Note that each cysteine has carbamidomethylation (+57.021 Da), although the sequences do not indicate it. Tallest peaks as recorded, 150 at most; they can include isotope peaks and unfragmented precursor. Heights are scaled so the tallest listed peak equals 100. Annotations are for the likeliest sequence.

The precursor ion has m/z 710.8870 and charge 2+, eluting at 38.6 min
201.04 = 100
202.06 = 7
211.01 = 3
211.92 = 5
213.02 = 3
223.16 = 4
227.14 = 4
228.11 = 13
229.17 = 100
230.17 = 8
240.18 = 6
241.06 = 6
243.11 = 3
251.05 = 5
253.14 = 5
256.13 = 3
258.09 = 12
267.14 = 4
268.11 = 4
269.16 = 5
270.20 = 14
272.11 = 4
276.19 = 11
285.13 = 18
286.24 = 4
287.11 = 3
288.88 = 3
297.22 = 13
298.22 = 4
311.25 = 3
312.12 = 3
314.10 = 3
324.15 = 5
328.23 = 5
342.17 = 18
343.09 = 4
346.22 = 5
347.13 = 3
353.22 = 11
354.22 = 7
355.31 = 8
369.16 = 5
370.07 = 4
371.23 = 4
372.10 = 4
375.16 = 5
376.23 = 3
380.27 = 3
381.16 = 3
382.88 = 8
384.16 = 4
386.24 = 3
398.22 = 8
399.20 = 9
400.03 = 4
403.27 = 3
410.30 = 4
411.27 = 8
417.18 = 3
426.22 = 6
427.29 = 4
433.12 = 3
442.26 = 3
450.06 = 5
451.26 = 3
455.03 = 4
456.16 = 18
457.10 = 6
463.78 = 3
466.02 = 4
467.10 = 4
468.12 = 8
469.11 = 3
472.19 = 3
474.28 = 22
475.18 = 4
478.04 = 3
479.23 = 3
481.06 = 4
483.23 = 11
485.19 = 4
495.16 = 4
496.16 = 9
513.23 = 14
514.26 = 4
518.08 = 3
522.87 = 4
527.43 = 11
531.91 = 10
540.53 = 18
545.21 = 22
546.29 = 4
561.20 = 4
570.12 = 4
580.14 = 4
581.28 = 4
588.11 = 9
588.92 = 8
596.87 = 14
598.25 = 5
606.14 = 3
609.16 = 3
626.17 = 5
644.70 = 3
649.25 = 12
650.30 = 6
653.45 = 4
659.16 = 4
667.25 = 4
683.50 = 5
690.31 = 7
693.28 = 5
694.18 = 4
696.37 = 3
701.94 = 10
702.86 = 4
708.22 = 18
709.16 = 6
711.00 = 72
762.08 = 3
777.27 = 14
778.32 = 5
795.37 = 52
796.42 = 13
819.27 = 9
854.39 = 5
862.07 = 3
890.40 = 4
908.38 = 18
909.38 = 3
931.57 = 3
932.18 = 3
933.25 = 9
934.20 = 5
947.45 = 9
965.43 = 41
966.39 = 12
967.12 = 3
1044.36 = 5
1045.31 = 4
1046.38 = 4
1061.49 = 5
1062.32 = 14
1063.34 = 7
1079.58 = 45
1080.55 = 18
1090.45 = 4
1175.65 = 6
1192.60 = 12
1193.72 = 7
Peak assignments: {"276.19": "y2 +EK", "474.28": "y3 +K[Butyryl]", "545.21": "y4 +A", "708.22": "y5 +Y", "795.37": "y6 +S", "398.22": "y6(2+)", "908.38": "y7 +L", "965.43": "y8 +G", "483.23": "y8(2+)", "1079.58": "y9 +N", "540.53": "y9(2+)", "1192.60": "y10 +L", "596.87": "y10(2+)", "229.17": "b2 +DL", "342.17": "b3 +L", "456.16": "b4 +N", "513.23": "b5 +G", "947.45": "b9", "258.09": "y2-18", "690.31": "y5-18", "1061.49": "y9-18", "211.01": "b2-18", "324.15": "b3-18", "496.16": "b5-17", "201.04": "a2", "485.19": "a5", "701.94": "precursor-18(2+)", "457.10": "b4 M+1", "475.18": "y3 M+1", "514.26": "b5 M+1", "546.29": "y4 M+1", "709.16": "y5 M+1", "796.42": "y6 M+1", "909.38": "y7 M+1", "966.39": "y8 M+1", "1080.55": "y9 M+1", "1193.72": "y10 M+1"}
Likeliest peptide: DLLNGLSYAK[Butyryl]EK (0.80)

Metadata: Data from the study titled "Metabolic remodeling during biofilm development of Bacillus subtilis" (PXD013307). Sample: Bacillus subtilis subsp. subtilis NCIB 3610 = ATCC 6051 = DSM 10. Experimental condition: strain: NCIB 3610; material: pellicle biofilm cells; time: 28 h. Protease: trypsin. The technique used to fragment the peptides was HCD. Expect fragment mass errors of up to 0.5 m/z.